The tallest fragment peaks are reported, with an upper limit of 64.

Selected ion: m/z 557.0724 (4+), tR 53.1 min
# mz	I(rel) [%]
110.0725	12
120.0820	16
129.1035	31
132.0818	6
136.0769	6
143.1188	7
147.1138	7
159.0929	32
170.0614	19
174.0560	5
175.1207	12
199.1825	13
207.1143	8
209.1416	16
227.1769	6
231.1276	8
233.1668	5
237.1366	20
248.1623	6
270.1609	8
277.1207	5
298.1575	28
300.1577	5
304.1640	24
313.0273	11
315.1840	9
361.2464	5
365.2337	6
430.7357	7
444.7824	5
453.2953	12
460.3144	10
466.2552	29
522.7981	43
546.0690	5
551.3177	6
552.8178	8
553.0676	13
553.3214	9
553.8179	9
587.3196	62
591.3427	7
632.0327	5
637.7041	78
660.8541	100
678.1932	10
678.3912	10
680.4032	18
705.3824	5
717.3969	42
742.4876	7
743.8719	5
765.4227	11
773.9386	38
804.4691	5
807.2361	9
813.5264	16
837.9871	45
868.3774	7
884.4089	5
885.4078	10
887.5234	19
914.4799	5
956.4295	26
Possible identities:
1. WKHVKLLFEIASARIEER: confident
PTMs: none
Elemental formula: C103H165N29O26
Theoretical neutral mass: 2224.2481 Da
Precursor mass error: +5.6 ppm
Matched intensity: 72%
Backbone bonds with an ion: 13 of 17
Protein: Sorting nexin-20 (SNX20, Q7Z614)
Measured neutral mass: 2224.260 Da
Identified fragments:
110.07	Imm-H
120.08	Imm-F
159.09	Imm-W
175.12	y(1)+
199.18	internal LL-CO
209.14	internal HV-CO
227.18	internal LL
237.14	internal HV
277.12	internal FE
298.16	b(2)-NH3+
304.16	y(2)+
315.18	b(2)+
365.23	internal KHV
430.74	y(7)++
444.78	b(7)-NH3++
453.30	b(7)++
466.26	y(8)++
522.80	y(9)++
551.32	b(4)+
552.82	precursor-NH3++++
553.07	precursor-NH3++++ isotope
553.32	precursor-NH3++++ 2nd isotope
587.32	y(10)++
637.70	y(16)+++
660.85	y(11)++
680.40	y(17)+++
717.40	y(12)++
765.42	y(13)-NH3++
773.94	y(13)++
837.99	y(14)++
887.52	y(15)++
914.48	y(8)-NH3+

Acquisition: Material from Homo sapiens was analysed. Proteins were subjected to digestion with trypsin. For these spectra the fragmentation method was HCD.